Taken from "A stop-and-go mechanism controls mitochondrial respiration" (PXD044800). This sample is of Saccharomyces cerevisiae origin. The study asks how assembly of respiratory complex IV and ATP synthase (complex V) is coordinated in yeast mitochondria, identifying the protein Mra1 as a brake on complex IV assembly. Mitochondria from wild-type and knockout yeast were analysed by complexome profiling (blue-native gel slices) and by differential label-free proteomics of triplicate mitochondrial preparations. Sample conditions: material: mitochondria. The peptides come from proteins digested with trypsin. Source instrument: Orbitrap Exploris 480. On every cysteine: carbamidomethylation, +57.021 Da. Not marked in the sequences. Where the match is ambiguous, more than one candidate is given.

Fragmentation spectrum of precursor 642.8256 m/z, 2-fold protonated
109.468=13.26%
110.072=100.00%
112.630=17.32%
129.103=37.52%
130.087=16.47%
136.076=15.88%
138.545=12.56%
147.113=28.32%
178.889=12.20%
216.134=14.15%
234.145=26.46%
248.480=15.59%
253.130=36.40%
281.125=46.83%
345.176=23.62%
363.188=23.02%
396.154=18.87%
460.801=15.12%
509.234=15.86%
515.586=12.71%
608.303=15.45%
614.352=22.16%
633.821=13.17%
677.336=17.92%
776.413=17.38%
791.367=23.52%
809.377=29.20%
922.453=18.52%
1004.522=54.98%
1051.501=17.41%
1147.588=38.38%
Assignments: Imm-H (110.072), y_9 (1004.522), b_2 (281.125), y_10 (1147.588), y_1-H2O (129.103), a_2 (253.130), b_7 (809.377), y_1 (147.113), y_2 (234.145), y_3-H2O (345.176), b_7-H2O (791.367), y_3 (363.188), b_3 (396.154), b_8 (922.453), y_6 (677.336), b_9 (1051.501), y_7 (776.413), y_1-NH3 (130.087), b_4 (509.234), b_5 (608.303), y_2-H2O (216.134), precursor-H2O++ (633.821)
Call: HE[Methyl]DLVNSIESK
Confidence: very likely
Calculated mass: 1283.6357 Da
Bonds covered: 9 of 10
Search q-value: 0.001
Order not shown by the fragments: N6-S7